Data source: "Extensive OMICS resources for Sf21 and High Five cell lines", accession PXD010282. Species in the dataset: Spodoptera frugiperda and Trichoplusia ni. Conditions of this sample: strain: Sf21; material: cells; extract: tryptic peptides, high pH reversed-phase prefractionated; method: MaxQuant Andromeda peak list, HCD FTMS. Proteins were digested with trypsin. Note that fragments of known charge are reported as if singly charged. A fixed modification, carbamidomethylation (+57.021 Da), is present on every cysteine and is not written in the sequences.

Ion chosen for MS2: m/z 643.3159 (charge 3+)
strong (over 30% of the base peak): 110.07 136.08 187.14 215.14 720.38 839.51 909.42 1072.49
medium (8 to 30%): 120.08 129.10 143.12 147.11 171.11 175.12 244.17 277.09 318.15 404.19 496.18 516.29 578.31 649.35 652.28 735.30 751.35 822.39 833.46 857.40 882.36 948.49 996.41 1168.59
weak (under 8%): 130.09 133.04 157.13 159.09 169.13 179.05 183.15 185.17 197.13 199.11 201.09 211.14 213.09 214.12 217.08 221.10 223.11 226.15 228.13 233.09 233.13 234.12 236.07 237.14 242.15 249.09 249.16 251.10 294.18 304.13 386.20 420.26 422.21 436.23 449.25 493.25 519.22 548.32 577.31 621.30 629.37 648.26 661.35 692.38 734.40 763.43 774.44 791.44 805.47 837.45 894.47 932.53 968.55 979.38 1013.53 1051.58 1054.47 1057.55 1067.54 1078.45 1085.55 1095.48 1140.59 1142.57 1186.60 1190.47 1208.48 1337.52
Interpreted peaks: y1 +K at 147.11, y2 +P at 244.17, y3 +C at 404.19, y4 +D at 519.22, y5 +E at 648.26, y6 +S at 735.30, y7 +F at 882.36, y8 +N at 996.41, y9 +V at 1095.48, b2 +VQ at 228.13, b4 +AH at 436.23, b6 +AA at 578.31, b7 +A at 649.35, b8 +A at 720.38, b9 +L at 833.46, b10 +V at 932.53, y1-H2O at 129.10, y1-NH3 at 130.09, y2-H2O at 226.15, y8-NH3 at 979.38, y9-NH3 at 1078.45, a8 at 692.38, a9 at 805.47, internal AAA at 214.12, imm(H) at 110.07, imm(F) at 120.08, imm(C(cam)) at 133.04
Best match: VQAHAAAALVNFSEDCPK (near certain, 99%)
Explained intensity: 32%
Backbone bonds with an ion: 14 of 17
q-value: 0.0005
Precursor neutral mass: 1926.926 Da